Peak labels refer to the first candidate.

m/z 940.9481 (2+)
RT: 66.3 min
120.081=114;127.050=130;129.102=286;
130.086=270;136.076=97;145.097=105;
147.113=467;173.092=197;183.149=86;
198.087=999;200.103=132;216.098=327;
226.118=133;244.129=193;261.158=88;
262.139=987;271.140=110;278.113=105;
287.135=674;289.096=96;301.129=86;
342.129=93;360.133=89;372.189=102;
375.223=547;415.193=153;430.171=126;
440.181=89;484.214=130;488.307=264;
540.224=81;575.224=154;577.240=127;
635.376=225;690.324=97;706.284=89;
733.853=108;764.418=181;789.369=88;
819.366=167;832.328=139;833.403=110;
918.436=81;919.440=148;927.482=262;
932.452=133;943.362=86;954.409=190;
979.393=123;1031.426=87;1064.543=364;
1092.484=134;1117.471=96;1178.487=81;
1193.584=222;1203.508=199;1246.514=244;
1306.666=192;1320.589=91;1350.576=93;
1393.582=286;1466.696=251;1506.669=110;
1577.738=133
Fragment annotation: y1 +K at 147.113; y2 +D at 262.139; y3 +L at 375.223; y4 +L at 488.307; y5 +F at 635.376; y6 +E at 764.418; y7 +Y at 927.482; y8 +H at 1064.543; y9 +E at 1193.584; y10 +L at 1306.666; y11 +C[Carbamidomethyl] at 1466.696; y11^2+ at 733.853; y13^2+ +AQ at 833.403; b2 +[Carbamyl]-TA at 216.098; b3 +A at 287.135; b4 +Q at 415.193; b5 +C[Carbamidomethyl] at 575.224; b8 +LEH at 954.409; b9 +Y at 1117.471; b10 +E at 1246.514; b11 +F at 1393.582; b12 +L at 1506.669; y1-H2O at 129.102; y1-NH3 at 130.086; y2-H2O at 244.129; y12-NH3 at 1577.738; y12-NH3^2+ at 789.369; b2-H2O at 198.087; int(AQ) at 200.103; int(FL) at 261.158; int(AAQ) at 271.140; int(QC[Carbamidomethyl]) at 289.096; int(HY) at 301.129; int(AQC[Carbamidomethyl]) at 360.133; int(EHY) at 430.171; int(YEF) at 440.181; int(C[Carbamidomethyl]LEH) at 540.224; int(HYEF) at 577.240; imm(F) at 120.081; imm(Y) at 136.076
Putative peptide: [Carbamyl]-TAAQC[Carbamidomethyl]LEHYEFLLDK
ID confidence: 99%
Elemental formula: C83H125N21O27S
Calculated mass: 1879.8774 Da
Intensity explained: 77%
Precursor neutral mass: 1879.882 Da
Order taken from the database: T1-A2

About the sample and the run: The sample analysed here came from Homo sapiens. Sample conditions: clinical group: histologically normal; time: adult; material: monocytes; extract: basic reversed-phase peptide fractionation; method: basic reversed-phase fractionation, LTQ Orbitrap Elite; fraction: 07. Proteins were proteolysed with trypsin. Fragmentation mode: HCD.